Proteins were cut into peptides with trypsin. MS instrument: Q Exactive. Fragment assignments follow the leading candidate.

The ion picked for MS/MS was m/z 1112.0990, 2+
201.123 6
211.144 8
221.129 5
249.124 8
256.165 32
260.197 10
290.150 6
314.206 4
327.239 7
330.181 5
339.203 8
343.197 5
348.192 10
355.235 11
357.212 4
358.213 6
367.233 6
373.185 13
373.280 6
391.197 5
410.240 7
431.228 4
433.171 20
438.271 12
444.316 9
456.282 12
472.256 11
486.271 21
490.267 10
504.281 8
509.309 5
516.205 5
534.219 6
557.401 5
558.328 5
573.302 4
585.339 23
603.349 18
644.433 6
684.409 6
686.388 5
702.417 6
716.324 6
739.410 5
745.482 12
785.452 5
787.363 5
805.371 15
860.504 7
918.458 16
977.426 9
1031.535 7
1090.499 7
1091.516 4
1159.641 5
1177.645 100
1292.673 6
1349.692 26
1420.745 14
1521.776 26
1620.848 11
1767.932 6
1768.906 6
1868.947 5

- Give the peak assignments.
  int VT (201.12), int TF-28 (221.13), int TF (249.12), b3 (256.17), y2 (260.20), int LVT (314.21), a4 (327.24), int VTF-18 (330.18), int VTF (348.19), b4 (355.24), y3 (373.28), int DPGY (433.17), b5-18 (438.27), y4 (444.32), b5 (456.28), int PGYDT (534.22), y5 (557.40), b6-18 (585.34), b6 (603.35), y6 (644.43), b7-18 (684.41), b7 (702.42), y7 (745.48), b8-18 (785.45), y8 (860.50), y11-18 (1159.64), y11 (1177.65), y12 (1292.67), y13 (1349.69), y15 (1521.78), y16 (1620.85), y18 (1868.95)

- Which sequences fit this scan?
  AALVTFVTAGDPGYDTSLAILK [very high, 99%]

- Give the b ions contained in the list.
  b3, b4, b5, b6 and b7.